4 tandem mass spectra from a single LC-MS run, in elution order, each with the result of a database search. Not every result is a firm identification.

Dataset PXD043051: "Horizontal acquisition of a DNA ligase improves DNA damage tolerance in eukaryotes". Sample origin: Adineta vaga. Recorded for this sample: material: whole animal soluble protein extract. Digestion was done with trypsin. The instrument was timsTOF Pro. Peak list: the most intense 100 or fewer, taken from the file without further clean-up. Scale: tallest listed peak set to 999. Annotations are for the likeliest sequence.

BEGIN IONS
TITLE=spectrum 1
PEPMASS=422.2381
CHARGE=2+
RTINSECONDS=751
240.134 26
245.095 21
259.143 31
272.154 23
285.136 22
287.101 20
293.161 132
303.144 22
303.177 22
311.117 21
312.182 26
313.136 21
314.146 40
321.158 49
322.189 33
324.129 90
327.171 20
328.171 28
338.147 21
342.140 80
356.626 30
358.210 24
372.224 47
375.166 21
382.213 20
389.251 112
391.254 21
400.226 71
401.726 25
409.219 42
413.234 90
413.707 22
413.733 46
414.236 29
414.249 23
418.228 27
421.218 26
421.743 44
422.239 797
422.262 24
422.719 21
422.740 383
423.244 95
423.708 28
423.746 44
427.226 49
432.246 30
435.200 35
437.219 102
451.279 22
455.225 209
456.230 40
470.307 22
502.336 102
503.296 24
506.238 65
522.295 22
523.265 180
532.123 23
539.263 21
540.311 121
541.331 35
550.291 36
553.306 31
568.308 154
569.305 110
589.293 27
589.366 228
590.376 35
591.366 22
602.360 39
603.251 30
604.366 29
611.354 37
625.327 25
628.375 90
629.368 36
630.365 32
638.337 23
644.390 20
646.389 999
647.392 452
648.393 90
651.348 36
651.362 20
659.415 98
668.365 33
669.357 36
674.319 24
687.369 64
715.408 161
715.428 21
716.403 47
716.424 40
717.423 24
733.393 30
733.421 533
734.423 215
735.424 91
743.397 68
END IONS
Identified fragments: y(6) at 646.389, parent²⁺ at 422.239, y(6) iso1 at 647.392, parent²⁺ iso1 at 422.740, y(5) at 589.366, b(5) at 455.225, y(7) at 715.408, b(6) at 568.308, a(6) at 540.311, y(3) at 389.251, y(4) at 502.336, b(5)-H2O at 437.219, parent²⁺ iso2 at 423.244, y(6)-H2O at 628.375, parent-H2O²⁺ at 413.234, y(6) iso2 at 648.393, b(4)-H2O at 324.129, b(4) at 342.140, y(3)-NH3 at 372.224, parent-H2O²⁺ iso1 at 413.733, parent²⁺ iso3 at 423.746, b(5) iso1 at 456.230, a(4) at 314.146, y(6)-NH3 at 629.368, b(7) at 669.357, b(7)-H2O at 651.348, y(2)-NH3 at 259.143, parent-H2O²⁺ iso2 at 414.236, y(7)²⁺ at 358.210
Suggested sequence: QS(-18.01)GSLLTR (80%)

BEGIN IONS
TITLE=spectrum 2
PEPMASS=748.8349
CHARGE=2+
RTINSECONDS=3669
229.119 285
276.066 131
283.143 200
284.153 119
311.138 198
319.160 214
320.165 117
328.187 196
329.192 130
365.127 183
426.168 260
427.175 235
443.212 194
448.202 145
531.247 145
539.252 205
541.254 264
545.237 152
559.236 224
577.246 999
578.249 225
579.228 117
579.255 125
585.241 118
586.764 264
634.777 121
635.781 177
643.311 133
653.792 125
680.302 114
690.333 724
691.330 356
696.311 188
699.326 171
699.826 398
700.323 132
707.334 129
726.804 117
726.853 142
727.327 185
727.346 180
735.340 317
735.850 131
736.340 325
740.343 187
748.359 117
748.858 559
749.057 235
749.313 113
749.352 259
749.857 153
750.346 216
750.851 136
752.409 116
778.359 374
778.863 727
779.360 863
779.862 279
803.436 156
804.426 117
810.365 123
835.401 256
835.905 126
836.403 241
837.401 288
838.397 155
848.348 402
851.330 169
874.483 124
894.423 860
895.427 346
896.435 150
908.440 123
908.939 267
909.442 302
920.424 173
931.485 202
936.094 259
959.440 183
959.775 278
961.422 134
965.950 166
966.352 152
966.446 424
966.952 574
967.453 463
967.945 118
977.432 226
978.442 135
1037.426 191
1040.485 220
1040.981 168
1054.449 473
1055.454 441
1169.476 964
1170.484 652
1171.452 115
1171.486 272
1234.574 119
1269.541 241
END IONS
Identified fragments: y(5) at 577.246, y(10) at 1169.476, y(8) at 894.423, y(6) at 690.333, y(10) iso1 at 1170.484, y(9) at 1054.449, y(9) iso1 at 1055.454, y(6) iso1 at 691.330, y(8) iso1 at 895.427, y(7) at 837.401, b(2) at 229.119, y(10) iso2 at 1171.486, y(5) iso1 at 578.249, y(5)-H2O at 559.236, y(3) at 319.160, b(3) at 328.187, b(4) at 443.212, y(9)-NH3 at 1037.426, int(C(+57.02)GF) at 365.127, b(8) at 920.424, y(7) iso1 at 838.397, y(8) iso2 at 896.435, y(4) at 448.202, y(5) iso2 at 579.255, y(11)²⁺ at 634.777, y(10)²⁺ at 585.241
Suggested sequence: DLVDC(+57.02)GFIEEN(+0.98)GK (95%)

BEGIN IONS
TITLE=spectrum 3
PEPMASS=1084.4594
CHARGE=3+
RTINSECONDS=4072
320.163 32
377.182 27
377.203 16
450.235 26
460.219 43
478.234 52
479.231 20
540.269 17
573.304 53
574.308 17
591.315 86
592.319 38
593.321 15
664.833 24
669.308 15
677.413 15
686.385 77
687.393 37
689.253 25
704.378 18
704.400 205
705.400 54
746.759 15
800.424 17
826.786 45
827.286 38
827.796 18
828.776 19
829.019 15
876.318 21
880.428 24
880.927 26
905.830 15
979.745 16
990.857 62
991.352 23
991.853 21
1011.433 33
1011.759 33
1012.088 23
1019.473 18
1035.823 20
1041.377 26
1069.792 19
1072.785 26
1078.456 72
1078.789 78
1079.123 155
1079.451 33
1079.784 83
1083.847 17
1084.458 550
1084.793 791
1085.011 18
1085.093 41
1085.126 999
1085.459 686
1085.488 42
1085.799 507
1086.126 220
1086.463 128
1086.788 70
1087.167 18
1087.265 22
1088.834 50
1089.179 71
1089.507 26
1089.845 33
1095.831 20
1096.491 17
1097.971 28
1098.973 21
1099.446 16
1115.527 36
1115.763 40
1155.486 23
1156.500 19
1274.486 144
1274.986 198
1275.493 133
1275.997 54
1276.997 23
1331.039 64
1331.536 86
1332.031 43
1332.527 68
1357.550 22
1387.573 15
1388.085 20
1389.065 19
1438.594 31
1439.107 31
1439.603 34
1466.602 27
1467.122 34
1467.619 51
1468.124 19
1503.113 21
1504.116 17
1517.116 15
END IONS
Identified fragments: none
Suggested sequence: no peptide assigned

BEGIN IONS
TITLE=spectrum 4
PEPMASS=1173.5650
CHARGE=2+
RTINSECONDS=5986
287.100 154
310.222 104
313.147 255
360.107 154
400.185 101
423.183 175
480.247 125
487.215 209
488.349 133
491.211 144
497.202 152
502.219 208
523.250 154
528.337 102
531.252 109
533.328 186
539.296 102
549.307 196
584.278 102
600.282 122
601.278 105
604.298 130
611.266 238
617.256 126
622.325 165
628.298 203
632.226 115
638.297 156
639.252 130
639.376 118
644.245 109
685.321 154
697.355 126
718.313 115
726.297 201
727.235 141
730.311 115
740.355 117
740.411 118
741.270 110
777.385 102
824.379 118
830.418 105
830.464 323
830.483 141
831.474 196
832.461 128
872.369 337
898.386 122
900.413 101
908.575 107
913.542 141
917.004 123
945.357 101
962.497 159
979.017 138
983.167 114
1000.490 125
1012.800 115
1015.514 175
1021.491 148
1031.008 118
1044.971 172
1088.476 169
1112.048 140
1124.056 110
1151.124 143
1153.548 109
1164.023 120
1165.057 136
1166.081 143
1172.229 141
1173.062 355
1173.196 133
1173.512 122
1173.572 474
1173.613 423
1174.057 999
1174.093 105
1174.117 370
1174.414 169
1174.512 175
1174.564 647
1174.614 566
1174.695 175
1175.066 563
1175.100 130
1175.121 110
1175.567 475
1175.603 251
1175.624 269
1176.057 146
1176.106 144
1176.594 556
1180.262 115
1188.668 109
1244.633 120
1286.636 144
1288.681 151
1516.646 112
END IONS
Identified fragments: none
Suggested sequence: unknown